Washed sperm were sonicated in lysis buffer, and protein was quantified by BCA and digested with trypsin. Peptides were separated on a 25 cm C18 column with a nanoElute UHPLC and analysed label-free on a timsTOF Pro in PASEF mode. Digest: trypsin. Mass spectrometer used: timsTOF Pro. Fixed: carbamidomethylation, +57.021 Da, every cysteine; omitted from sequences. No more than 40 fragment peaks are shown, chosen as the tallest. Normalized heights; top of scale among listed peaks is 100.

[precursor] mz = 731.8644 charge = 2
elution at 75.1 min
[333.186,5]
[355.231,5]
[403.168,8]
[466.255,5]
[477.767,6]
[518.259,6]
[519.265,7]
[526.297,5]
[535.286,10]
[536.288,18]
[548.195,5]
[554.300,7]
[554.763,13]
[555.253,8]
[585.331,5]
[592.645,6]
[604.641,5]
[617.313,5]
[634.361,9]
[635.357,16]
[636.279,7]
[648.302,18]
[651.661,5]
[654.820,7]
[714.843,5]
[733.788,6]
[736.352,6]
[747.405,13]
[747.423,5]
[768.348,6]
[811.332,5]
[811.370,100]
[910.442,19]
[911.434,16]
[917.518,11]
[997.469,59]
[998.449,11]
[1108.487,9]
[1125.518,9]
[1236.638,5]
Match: (pyro)-EILQSVYECIAR
Confidence: moderate, 70%
Other contenders: other, very low, 30%
Annotation: y4 519.265; y5 648.302; y6 811.370; y7 910.442; y8 997.469; y9 1125.518; b4 466.255; y9-NH3 1108.487; y9-NH3++ 554.763; b5-H2O 535.286; b6-H2O 634.361; int ILQ 355.231